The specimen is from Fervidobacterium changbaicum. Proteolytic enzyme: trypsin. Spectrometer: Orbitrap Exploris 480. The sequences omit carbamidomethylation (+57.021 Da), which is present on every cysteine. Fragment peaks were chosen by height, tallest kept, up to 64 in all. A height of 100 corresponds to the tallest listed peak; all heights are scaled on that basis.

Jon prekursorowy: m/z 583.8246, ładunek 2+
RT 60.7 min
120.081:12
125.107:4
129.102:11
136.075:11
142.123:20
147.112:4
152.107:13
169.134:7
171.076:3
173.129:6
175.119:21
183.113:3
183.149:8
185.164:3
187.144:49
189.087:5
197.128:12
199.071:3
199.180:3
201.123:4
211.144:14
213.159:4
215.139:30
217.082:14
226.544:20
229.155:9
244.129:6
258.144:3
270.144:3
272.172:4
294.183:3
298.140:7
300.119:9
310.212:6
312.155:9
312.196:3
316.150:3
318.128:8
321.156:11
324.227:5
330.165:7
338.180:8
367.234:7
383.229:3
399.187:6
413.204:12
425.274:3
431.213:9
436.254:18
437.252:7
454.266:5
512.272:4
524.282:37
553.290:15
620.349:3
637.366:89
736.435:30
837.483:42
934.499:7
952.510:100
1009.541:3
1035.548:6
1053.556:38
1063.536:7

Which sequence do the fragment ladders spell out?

Precursor record: m/z 583.8246 | charge 2+ | neutral mass 1165.635 Da.

y series, reading in from the C-terminus, initial value water plus a proton (19.018):
y1 175.119: +156.101 = R
y2 338.180: +163.061 = Y
y3 437.252: +99.072 = V
y4 524.282: +87.030 = S
y5 637.366: +113.084 = L/I
y6 736.435: +99.069 = V
y7 837.483: +101.048 = T
y8 952.510: +115.027 = D
y9 1053.556: +101.046 = T
Going from the last y ion to the whole peptide (MH+): 113.09 = L/I

b ladder as read from the N-terminus, with a proton (1.007) as the base:
b2 215.139: +214.132 = a gap, perhaps L/I + T
b3 330.165: +115.026 = D
b4 431.213: +101.048 = T

Result: LTDTVLSVYR, 1165.634 Da (calculated). The masses do not tell L from I, so that choice is not read from the ladders.

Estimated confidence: 0.99
Explained peaks: y8 (952.510), y5 (637.366), a2 (187.144), y7 (837.483), y9 (1053.556), y4 (524.282), b2 (215.139), y6 (736.435), y1 (175.119), internal TD (217.082), b2-H2O (197.128), b4-H2O (413.204), y2-NH3 (321.156), immonium Y (136.075), internal TDT-H2O (300.119), b4 (431.213), b3-H2O (312.155), y2 (338.180), internal TDT (318.128), internal DTV-H2O (298.140), y8-H2O (934.499), y3 (437.252), b3 (330.165), y9-H2O (1035.548), internal TV-CO (173.129), internal TD-CO (189.087), b5-H2O (512.272), internal TV (201.123), internal VL (213.159), internal TV-H2O (183.113), internal TD-H2O (199.071), internal DTV (316.150), internal VL-CO (185.164)